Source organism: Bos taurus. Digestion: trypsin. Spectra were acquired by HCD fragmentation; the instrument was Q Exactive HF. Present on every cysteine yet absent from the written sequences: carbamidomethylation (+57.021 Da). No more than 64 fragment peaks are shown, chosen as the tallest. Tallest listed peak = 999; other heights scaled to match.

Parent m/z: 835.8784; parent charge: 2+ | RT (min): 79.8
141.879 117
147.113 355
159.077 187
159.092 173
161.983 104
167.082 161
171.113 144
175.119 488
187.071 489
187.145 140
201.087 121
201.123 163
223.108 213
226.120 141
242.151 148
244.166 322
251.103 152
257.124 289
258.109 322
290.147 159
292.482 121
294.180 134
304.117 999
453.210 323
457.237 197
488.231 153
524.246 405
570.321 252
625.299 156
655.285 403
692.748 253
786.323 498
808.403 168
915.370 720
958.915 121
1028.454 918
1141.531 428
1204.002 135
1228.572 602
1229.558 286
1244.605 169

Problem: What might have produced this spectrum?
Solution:
* GEAGQSLLEMMAYDR [very high]

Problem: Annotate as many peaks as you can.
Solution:
* 1028.454 = y8
* 915.370 = y7
* 1228.572 = y10
* 786.323 = y6
* 187.071 = b2
* 175.119 = y1
* 1141.531 = y9
* 524.246 = y4
* 655.285 = y5
* 453.210 = y3
* 258.109 = b3
* 257.124 = AGQ internal
* 159.077 = a2
* 201.123 = SL internal
* 290.147 = y2
* 625.299 = b7-H2O
* 201.087 = EA internal

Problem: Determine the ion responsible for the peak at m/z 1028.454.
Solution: The ion y8 gives the peak at m/z 1028.454; it corresponds to the last 8 residues (LEMMAYDR), charge 1+.

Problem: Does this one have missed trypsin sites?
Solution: Count: 0.

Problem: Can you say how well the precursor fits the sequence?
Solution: Error in ppm: -1.0 (calculated m/z 835.8793).

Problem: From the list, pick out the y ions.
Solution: y1, y2, y3, y4, y5, y6, y7, y8, y9 and y10.